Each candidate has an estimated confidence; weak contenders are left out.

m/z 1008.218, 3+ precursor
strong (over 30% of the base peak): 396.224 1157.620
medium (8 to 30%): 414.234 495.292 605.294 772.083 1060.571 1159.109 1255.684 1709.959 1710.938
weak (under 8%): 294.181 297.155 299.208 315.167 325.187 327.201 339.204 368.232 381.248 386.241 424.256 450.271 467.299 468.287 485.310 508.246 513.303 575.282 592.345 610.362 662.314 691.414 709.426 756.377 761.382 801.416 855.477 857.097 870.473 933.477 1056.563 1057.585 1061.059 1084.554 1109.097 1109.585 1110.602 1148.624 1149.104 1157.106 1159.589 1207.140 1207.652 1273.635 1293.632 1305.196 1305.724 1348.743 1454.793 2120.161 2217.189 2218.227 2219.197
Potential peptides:
1. AVGVSVPVPPPPTDPIVKDTPVVVSGGANEK - 90%
Matched intensity: 71% | Taxon: Myxococcus xanthus | Precursor neutral mass: 3021.632 Da | Residues whose order the peaks leave open: A1-V4, P11-D14, P15-D19, P21-V23, G26-K31
Ions assigned: 1157.620 y12 | 396.224 b5-H2O | 1255.684 y25 2+ | 605.294 PPPPTD internal | 1709.959 y17 | 495.292 b6-H2O | 414.234 b5 | 1060.571 y21 2+ | 513.303 b6 | 1109.097 y22 2+ | 299.208 a4 | 485.310 a6 | 327.201 b4 | 1149.104 y23-NH3 2+ | 592.345 b7-H2O | 1056.563 y11 | 855.477 y17 2+ | 662.314 y7 | 2120.161 y21 | 691.414 b8-H2O | 1348.743 y27 2+ | 575.282 y6 | 761.382 y8 | 2217.189 y22 | 386.241 a5 | 709.426 b8 | 1148.624 y23-H2O 2+ | 1207.140 y24 2+ | 294.181 PVP internal | 508.246 PPPTD internal | 1305.196 y26 2+ | 610.362 b7

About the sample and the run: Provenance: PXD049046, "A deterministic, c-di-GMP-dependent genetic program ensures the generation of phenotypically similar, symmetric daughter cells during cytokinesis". The sample derives from Myxococcus xanthus. Sample details: material: cells; treatment: biotin 100 µM and cephalexin 35 µg/ml; time: 4 h; medium: 1% CTT liquid medium; extract: streptavidin enrichment of biotinylated proteins, on-bead tryptic digest. Protein digestion was performed with trypsin. The instrument in this experiment was Orbitrap Exploris 480; ions were fragmented by HCD.